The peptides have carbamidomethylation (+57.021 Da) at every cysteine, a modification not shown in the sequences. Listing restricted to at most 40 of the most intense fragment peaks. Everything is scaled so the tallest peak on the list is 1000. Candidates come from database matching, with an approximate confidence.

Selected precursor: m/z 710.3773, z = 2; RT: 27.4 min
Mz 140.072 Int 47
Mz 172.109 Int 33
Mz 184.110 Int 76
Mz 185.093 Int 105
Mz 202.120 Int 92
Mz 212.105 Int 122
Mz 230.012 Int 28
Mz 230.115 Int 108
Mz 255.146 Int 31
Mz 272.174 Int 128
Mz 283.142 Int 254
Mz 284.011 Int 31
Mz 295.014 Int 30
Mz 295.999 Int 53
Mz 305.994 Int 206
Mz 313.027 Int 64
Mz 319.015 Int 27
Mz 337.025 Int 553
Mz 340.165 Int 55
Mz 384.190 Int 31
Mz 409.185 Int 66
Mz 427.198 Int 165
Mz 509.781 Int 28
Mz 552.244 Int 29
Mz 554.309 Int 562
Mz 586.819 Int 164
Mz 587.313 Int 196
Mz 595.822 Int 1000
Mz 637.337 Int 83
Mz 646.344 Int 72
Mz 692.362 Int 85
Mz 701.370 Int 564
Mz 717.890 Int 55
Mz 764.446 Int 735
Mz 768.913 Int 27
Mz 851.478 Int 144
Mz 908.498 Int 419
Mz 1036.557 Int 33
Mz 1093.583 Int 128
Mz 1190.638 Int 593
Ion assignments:
y2 +PR: 272.174
y5 +PGQ: 554.309
y7 +PL: 764.446
y8 +S: 851.478
y9 +G: 908.498
y10 +Q: 1036.557
y11 +G: 1093.583
y12 +P: 1190.638
y12++: 595.822
y13++ +T: 646.344
b2 +QT: 230.115
b4 +PG: 384.190
y2-NH3: 255.146
y10-H2O++: 509.781
y12-H2O++: 586.819
y12-NH3++: 587.313
y13-H2O++: 637.337
b2-H2O: 212.105
b6-NH3: 552.244
a2: 202.120
parent-H2O++: 701.370
int SP: 185.093
int PGQ: 283.142
int PGQG: 340.165
int PGQGS: 427.198
Peptide candidates:
#1 QTPGQGSPLPGQPR (confidence 99%)
Molecular formula: C60H98N20O20 | Monoisotopic mass: 1418.7266 Da | Precursor mass error: +9.4 ppm | Backbone bonds with an ion: 9 of 13 | Source protein: CHD1 helical C-terminal domain containing protein 1 (CHCT1, Q86WR6) | Residues: 188-201 | Organism: Homo sapiens | Precursor neutral mass: 1418.740 Da | Stretches of unproven order: P8-L9, P10-Q12, P13-R14

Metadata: The sample under study is from Homo sapiens. Fragmentation type: HCD.